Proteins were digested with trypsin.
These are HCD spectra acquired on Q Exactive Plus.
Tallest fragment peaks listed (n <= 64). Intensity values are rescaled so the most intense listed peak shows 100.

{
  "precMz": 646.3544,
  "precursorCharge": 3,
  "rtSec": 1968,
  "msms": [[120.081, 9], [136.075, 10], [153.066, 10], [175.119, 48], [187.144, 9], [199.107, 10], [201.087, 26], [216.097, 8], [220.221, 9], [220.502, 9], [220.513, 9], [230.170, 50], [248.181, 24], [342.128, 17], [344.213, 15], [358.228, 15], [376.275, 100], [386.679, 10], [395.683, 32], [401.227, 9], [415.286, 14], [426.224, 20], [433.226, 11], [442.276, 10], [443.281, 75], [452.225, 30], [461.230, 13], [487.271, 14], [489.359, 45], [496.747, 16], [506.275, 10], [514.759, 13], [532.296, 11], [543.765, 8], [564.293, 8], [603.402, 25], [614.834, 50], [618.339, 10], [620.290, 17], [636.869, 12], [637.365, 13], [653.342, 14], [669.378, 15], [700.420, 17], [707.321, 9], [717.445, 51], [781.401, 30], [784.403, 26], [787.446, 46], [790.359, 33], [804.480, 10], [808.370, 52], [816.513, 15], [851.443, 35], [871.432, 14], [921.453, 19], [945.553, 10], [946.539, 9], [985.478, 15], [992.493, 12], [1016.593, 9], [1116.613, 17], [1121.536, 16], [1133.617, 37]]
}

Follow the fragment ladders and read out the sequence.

The 3+ precursor ion, m/z 646.3544, has neutral mass 1936.041 Da.

Starting from water plus a proton (19.018), the y series reads from the C-terminus:
y1 376.275: +357.257 = K(+229.16)
y2 489.359: +113.084 = L/I
y3 603.402: +114.043 = N
y4 717.445: +114.043 = N
y5 816.513: +99.068 = V
y6 945.553: +129.040 = E
y7 1016.593: +71.040 = A
Last y ion to whole peptide (MH+): 920.46 = a gap of unknown composition

b-ion ladder, read starting at the N-terminus, from a single proton (1.007):
b(n) 358.228: +357.221 = a mass that would fit Q, or A + G, after taking off the terminal +229.16
b(n) 620.290: +262.062 = a mass that would fit D + M(+15.99), or M + M
b(n) 707.321: +87.031 = S
b(n) 808.370: +101.049 = T
b(n) 921.453: +113.083 = L/I
b(n) 992.493: +71.040 = A
b(n) 1121.536: +129.043 = E

These steps get as far as [357.221 Da][262.062 Da]STLAEVNNLK(+229.16), leaving the gaps open. Any L could be I.

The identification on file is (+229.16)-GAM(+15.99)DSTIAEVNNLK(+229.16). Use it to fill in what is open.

357.221: (+229.16)-GA, 357.222 by calculation
262.062: M(+15.99)D, 262.062 by calculation
Peptide mass: 1936.034 Da (calculated).

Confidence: very strong, 99%
Peak annotations: y1 (376.28), y2 (489.36), y3 (603.40), y4 (717.45), y5 (816.51), y6 (945.55), y7 (1016.59), b2 (358.23), b4 (620.29), b5 (707.32), b6 (808.37), b7 (921.45), b8 (992.49), b9 (1121.54), y4-NH3 (700.42), y12-H2O++ (781.40), b6-H2O (790.36), intact tag (230.17)
Apparently also in the isolation window: (+229.16)-NVPEDSNTPTFAM(+15.99)LR (3+, m/z 646.33): y1 (175.12), b2 (443.28), y4 (506.28), y5 (653.34), b4 (669.38), b5 (784.40), y7 (851.44), b6 (871.43), b7 (985.48)